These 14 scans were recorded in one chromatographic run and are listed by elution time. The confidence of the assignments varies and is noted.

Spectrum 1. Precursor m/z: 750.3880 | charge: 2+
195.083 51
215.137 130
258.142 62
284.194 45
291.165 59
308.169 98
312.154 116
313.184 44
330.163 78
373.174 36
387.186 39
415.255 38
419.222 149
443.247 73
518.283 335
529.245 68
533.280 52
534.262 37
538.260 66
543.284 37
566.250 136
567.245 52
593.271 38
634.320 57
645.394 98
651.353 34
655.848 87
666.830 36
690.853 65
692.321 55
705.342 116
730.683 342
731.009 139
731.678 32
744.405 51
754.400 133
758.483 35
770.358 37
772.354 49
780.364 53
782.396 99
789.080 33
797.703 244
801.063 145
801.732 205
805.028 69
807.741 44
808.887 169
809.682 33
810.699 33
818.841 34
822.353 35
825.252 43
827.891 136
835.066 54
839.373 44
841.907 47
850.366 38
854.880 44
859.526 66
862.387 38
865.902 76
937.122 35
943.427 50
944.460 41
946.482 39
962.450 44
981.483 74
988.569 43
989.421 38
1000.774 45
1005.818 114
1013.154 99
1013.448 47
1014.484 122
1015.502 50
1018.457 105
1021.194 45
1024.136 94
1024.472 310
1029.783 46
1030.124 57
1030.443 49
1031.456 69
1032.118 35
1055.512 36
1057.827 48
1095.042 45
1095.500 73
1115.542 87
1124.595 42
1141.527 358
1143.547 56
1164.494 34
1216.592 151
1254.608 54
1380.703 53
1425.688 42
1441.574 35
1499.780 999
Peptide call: VALTTAEYLAYER
Confidence: 90%
Not ruled out: none close
Error: -3.5 ppm
Backbone bonds with an ion: 5 of 12
Identified fragments: 1499.780: p; 1216.592: y10; 1014.484: y8; 1115.542: y9; 538.260: y4; 634.320: y5-NH3; 284.194: b3; 651.353: y5

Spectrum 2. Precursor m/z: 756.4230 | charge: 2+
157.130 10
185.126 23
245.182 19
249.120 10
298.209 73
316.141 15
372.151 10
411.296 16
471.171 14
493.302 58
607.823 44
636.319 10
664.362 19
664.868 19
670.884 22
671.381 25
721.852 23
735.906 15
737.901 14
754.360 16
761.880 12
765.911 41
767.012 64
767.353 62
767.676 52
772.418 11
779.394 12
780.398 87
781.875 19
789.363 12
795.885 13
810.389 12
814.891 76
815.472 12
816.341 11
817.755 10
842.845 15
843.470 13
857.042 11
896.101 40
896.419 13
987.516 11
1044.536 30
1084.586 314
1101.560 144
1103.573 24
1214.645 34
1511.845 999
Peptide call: ALIIGGGDGGAAGELLK
Confidence: 90%
Not ruled out: none close
Error: -2.7 ppm
Backbone bonds with an ion: 6 of 16
Identified fragments: 1511.845: p; 1101.560: y13; 298.209: b3; 607.823: y14^2+; 1214.645: y14; 1044.536: y12; 185.126: b2; 664.868: y15^2+ isotope; 664.362: y15^2+; 411.296: b4; 815.472: y9; 987.516: y11

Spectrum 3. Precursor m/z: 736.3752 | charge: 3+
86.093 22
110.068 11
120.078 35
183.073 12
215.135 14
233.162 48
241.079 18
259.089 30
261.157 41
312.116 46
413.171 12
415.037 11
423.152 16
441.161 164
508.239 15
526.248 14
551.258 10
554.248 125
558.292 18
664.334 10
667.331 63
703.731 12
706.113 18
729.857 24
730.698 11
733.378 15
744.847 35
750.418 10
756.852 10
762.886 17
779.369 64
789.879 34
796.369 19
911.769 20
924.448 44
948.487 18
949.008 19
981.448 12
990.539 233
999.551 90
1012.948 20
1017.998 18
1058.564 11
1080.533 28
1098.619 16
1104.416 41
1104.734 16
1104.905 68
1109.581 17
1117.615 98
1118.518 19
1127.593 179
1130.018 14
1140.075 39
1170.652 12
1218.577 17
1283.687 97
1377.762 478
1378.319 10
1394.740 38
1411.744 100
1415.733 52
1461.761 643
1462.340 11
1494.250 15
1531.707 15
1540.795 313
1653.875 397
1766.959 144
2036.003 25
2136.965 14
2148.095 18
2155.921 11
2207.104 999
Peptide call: [Gln->pyro-Glu]-QAEELLEQGVHPTVIANGYR
Confidence: 90%
Not ruled out: none close
Error: +0.9 ppm
Backbone bonds with an ion: 9 of 19
Identified fragments: 2207.104: p; 1653.875: y15; 1540.795: y14; 990.539: y9; 1127.593: y10; 441.161: b4; 1766.959: y16; 554.248: b5; 1411.744: y13; 1283.687: y12; 667.331: b6; 312.116: b3; 924.448: b8; 1394.740: y13-NH3; 1080.533: b10; 86.093: immonium L/I; 796.369: b7; 948.487: y17^2+; 1109.581: y10-H2O; 423.152: b4-H2O; 526.248: a5; 981.448: b9; 730.698: p-NH3^3+

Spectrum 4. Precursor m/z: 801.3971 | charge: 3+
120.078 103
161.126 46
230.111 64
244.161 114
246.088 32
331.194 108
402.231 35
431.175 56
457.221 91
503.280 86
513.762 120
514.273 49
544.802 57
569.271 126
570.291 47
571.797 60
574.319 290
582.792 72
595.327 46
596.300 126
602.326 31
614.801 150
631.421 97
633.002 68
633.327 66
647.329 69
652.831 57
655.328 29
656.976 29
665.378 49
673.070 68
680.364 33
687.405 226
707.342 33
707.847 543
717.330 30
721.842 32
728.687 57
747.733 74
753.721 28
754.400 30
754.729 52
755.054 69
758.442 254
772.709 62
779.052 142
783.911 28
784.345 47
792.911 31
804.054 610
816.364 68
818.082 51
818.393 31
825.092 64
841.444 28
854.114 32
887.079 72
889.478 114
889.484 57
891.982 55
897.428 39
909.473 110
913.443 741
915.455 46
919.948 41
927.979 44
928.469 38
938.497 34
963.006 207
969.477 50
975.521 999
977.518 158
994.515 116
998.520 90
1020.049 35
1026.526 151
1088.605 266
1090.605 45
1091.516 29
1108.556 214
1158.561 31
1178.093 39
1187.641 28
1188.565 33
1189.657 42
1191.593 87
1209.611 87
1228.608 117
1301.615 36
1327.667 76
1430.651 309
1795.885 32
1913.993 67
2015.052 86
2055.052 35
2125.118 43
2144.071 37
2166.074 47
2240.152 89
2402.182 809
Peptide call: SGNETMYLRPETAQGIFVNFK
Confidence: 60%
Not ruled out: something else (confidence 40%)
Identified fragments: 2402.182: p; 2240.152: y19-H2O; 2015.052: y17; 1913.993: y16; 891.982: y15^2+; 2144.071: y18; 717.330: b13-NH3^2+

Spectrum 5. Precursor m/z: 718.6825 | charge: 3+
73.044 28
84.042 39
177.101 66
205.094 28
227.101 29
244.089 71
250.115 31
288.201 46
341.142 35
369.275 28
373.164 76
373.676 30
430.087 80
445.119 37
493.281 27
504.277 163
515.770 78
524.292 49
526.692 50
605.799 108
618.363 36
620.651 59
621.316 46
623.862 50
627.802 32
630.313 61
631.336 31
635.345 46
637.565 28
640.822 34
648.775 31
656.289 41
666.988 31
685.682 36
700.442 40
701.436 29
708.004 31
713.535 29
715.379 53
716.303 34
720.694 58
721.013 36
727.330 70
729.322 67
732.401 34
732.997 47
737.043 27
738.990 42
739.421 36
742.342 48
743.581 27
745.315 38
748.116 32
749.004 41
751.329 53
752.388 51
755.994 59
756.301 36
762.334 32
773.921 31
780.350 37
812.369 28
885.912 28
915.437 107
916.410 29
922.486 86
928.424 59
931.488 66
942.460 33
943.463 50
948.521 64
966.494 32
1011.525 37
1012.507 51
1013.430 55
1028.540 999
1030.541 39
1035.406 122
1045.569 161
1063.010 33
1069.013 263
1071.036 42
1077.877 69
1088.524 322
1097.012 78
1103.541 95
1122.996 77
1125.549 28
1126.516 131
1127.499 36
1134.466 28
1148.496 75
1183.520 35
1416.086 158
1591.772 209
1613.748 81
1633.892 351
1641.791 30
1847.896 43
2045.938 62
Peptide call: GFSTGIGDYDIPENAISEIR
Confidence: 90%
Not ruled out: none close
Error: -0.9 ppm
Backbone bonds with an ion: 7 of 19
Identified fragments: 1028.540: y9; 1591.772: y14; 504.277: y4; 1126.516: b11; 177.101: a2; 931.488: y8; 1013.430: b10; 288.201: y2; 1011.525: y9-NH3; 205.094: b2

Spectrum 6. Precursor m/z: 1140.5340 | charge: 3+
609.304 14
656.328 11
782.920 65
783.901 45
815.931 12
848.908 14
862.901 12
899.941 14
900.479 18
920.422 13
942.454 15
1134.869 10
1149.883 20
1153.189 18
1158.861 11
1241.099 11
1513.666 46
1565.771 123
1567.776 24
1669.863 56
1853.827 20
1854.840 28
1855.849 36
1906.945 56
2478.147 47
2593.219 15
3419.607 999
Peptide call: NIADIEATNPC[Carbamidomethyl]GEQPLMPYESC[Carbamidomethyl]NLGSINLAK
Confidence: 60%
Not ruled out: something else (confidence 40%)
Identified fragments: 3419.607: p; 1565.771: y14; 1906.945: y17; 2478.147: y22; 1513.666: b14; 1855.849: b17 isotope; 1854.840: b17; 942.454: b9; 848.908: y15^2+; 656.328: b6; 1134.869: p-NH3^3+

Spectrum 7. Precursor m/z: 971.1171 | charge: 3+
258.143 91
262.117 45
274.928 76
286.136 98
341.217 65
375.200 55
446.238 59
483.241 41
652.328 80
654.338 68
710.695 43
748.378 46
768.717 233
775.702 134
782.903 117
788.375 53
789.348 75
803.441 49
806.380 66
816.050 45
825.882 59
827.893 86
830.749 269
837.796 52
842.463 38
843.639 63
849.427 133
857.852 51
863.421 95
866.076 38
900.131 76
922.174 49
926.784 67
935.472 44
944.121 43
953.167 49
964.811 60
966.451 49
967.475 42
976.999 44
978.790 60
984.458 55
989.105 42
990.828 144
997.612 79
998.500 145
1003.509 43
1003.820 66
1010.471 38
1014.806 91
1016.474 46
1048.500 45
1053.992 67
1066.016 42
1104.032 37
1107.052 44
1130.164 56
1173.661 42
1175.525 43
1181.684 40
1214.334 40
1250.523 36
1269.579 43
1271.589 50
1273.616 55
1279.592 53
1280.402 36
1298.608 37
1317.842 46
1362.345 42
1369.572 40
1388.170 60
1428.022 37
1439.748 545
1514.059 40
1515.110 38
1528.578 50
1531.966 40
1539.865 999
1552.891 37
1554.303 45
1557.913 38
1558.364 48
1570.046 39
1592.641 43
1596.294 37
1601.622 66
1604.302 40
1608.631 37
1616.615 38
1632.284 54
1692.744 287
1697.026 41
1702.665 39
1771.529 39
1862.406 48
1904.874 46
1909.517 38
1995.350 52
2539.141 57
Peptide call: FNLAVC[Carbamidomethyl]TPYNADFDGDEMNLHVLQK
Confidence: 60%
Not ruled out: something else (confidence 40%)
Identified fragments: 258.143: y2-NH3; 789.348: b7-NH3; 806.380: b7; 446.238: b4; 375.200: b3; 788.375: b7-H2O; 262.117: b2; 1048.500: b9-H2O; 1175.525: y20-NH3^2+

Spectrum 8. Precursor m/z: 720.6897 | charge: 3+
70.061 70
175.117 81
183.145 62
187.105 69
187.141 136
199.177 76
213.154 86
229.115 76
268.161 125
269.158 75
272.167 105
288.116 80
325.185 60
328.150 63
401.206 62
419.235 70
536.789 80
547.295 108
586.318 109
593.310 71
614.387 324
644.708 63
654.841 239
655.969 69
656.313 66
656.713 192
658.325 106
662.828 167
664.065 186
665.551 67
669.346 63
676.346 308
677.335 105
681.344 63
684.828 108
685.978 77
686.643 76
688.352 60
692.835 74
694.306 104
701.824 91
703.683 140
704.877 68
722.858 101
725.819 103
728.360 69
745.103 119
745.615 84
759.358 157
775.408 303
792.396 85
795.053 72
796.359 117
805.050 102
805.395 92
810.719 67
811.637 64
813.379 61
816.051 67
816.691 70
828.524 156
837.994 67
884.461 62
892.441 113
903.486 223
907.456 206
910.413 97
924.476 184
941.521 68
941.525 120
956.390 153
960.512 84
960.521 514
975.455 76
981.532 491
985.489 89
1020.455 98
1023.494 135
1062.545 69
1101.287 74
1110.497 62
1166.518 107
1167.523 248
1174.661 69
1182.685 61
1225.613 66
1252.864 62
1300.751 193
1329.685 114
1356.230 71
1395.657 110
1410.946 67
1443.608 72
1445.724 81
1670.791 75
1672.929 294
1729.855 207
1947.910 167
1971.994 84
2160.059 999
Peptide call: TSLEWVDQELENLKNEGR
Confidence: 90%
Not ruled out: none close
Error: -1.0 ppm
Backbone bonds with an ion: 6 of 17
Identified fragments: 2160.059: p; 1729.855: y14; 1329.685: y11; 722.858: y12^2+; 1971.994: y16; 175.117: y1; 536.789: y9^2+; 229.115: y4-H2O^2+; 813.379: b7-H2O

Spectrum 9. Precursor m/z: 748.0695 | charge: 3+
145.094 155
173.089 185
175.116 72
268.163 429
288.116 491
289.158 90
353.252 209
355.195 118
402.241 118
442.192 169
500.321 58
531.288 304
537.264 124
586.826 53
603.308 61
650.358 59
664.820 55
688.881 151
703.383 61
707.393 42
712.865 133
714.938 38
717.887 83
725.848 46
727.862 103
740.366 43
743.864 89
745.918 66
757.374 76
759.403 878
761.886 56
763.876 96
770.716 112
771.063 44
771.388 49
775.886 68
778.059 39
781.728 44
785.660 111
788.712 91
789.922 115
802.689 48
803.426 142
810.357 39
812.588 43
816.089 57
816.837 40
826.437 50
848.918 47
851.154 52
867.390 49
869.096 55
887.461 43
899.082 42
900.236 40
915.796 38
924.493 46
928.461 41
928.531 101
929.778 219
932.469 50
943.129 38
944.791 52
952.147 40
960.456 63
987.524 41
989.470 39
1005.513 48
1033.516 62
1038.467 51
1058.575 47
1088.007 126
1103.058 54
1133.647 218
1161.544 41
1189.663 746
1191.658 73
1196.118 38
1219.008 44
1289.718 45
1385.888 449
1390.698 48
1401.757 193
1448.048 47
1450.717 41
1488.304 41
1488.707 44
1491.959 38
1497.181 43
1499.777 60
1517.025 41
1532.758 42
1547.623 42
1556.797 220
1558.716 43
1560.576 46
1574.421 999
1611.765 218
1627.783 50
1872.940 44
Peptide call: IGALIETPEPYAALTVEEAVR
Confidence: 90%
Not ruled out: none close
Error: -1.2 ppm
Backbone bonds with an ion: 6 of 20
Identified fragments: 803.426: y7; 763.876: y14-H2O^2+; 175.116: y1; 603.308: y5; 1058.575: y10; 924.493: b9; 987.524: y9

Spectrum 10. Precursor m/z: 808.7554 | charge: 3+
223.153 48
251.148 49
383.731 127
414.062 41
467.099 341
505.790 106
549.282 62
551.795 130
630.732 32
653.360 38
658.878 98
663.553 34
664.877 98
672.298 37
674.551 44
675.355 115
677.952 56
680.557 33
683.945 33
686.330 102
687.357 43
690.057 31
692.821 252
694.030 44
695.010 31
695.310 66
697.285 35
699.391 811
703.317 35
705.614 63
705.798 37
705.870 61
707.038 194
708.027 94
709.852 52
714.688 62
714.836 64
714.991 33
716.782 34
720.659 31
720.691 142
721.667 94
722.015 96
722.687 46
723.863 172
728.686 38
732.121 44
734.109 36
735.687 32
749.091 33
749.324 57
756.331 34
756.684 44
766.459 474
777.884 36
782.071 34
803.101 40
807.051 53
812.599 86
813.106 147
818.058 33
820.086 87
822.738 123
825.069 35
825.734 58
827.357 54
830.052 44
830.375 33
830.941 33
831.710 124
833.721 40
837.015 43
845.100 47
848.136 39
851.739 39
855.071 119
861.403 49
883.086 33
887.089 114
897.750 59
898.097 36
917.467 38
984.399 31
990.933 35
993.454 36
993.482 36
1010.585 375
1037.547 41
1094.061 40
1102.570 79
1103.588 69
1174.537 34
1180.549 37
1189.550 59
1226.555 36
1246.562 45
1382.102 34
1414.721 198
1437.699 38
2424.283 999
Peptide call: ELSEELGLNTSLQPFPGPGLAVR
Confidence: 60%
Not ruled out: something else (confidence 40%)
Identified fragments: 2424.283: p; 766.459: y8; 1010.585: y10; 1414.721: b13; 383.731: y8^2+; 505.790: y10^2+; 803.101: p-NH3^3+

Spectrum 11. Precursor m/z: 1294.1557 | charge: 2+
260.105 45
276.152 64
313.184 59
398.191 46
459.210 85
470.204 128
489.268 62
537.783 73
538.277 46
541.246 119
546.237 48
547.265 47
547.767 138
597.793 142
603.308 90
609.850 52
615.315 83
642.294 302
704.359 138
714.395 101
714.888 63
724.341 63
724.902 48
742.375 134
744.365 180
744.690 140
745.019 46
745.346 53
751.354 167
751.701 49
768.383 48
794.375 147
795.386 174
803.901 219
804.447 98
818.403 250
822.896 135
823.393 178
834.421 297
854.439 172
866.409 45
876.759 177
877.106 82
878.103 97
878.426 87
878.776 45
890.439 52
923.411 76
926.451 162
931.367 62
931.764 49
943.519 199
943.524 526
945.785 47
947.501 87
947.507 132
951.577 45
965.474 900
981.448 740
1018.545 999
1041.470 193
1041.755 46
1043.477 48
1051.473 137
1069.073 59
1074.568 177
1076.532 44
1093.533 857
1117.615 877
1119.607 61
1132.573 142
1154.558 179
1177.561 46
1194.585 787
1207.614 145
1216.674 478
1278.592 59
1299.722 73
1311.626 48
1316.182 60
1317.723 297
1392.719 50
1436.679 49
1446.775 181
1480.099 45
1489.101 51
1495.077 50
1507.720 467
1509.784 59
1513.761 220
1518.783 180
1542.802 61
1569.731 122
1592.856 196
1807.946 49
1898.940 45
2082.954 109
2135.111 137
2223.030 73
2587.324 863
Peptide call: AVDGC[Carbamidomethyl]IIVVDSVEGVMPQTETVIR
Confidence: 60%
Not ruled out: something else (confidence 40%)
Identified fragments: 2587.324: p; 1513.761: b15; 943.519: y8; 1074.568: y9; 2082.954: b20-NH3

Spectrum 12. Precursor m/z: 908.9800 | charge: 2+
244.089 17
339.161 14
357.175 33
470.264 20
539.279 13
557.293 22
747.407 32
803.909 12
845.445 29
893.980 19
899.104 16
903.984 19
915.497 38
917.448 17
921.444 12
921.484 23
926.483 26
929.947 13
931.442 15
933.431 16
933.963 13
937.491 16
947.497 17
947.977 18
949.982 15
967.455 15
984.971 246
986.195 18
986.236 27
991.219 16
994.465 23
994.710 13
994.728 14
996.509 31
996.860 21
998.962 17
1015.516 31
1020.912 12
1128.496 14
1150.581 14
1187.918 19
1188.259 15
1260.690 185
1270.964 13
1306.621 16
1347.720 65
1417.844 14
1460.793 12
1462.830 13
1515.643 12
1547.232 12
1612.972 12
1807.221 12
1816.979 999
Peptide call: ENLLSPDSFVDIGIIGK
Confidence: 90%
Not ruled out: none close
Error: -9.0 ppm
Backbone bonds with an ion: 4 of 16
Identified fragments: 1816.979: p; 1260.690: y12; 1347.720: y13; 357.175: b3; 557.293: b5; 470.264: b4; 244.089: b2; 339.161: b3-H2O; 539.279: b5-H2O; 1460.793: y14

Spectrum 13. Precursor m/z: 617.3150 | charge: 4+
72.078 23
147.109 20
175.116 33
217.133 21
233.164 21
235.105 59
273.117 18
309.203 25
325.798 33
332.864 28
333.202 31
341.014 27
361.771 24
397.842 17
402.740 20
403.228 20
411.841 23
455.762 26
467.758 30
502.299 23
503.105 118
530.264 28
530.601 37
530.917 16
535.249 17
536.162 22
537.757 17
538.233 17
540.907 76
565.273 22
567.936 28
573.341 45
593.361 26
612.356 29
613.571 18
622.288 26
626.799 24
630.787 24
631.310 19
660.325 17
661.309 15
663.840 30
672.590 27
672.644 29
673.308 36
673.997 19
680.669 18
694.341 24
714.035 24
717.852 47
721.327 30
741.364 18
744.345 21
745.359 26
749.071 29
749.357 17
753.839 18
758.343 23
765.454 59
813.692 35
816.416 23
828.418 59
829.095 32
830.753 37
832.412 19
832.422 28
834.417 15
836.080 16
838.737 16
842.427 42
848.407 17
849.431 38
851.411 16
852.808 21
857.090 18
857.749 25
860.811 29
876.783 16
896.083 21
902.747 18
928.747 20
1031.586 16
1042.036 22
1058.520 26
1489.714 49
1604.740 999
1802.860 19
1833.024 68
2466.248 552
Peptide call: APNDFNLKDFNVGGYIQAVLDR
Confidence: 60%
Not ruled out: something else (confidence 40%)
Identified fragments: 2466.248: p; 1489.714: b14; 573.341: y5; 175.116: y1; 745.359: b14^2+; 502.299: y4; 403.228: y3; 273.117: y2-NH3

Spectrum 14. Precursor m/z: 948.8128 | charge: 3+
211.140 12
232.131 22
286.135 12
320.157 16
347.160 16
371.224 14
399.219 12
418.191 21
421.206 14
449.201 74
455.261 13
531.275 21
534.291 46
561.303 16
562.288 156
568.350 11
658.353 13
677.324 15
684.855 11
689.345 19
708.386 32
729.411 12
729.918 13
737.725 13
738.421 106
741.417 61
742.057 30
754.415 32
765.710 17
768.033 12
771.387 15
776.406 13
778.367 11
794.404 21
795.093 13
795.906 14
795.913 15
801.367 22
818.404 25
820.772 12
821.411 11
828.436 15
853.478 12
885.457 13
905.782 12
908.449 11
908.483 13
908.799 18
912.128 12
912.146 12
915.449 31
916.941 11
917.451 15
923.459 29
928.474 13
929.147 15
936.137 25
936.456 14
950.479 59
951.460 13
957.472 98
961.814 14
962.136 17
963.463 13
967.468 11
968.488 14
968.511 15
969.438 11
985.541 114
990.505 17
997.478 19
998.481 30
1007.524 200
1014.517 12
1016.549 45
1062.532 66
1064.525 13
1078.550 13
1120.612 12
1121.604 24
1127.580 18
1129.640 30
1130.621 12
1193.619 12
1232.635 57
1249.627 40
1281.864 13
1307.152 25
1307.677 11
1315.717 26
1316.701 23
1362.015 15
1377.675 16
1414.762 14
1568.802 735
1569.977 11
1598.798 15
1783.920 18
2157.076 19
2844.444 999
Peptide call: KEIPTVENIQDTVESVLMETQIDGR
Confidence: 90%
Not ruled out: none close
Error: -2.0 ppm
Backbone bonds with an ion: 10 of 24
Identified fragments: 2844.444: p; 1007.524: b9-NH3; 1062.532: y9; 1249.627: b22^2+; 818.404: y7; 1307.152: b23^2+; 801.367: y7-NH3; 689.345: y6; 1377.675: y12; 371.224: b3; 1078.550: b19^2+; 399.219: b7^2+; 967.468: y17^2+; 684.855: b12^2+

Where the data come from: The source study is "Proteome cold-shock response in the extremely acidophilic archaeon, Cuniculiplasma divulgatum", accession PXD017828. Taxon: Cuniculiplasma divulgatum. The study asks how the acidophilic archaeon Cuniculiplasma divulgatum responds to a short cold shock. Triplicate exponential cultures grown at 37 °C were split; one half was placed at 0 °C for 3 h while the other half stayed at 37 °C, and intracellular proteomes were compared by label-free quantification. The sample: strain: S5 (JCM 30642T); material: cells; medium: modified DSMZ medium 88. The digest was prepared with trypsin.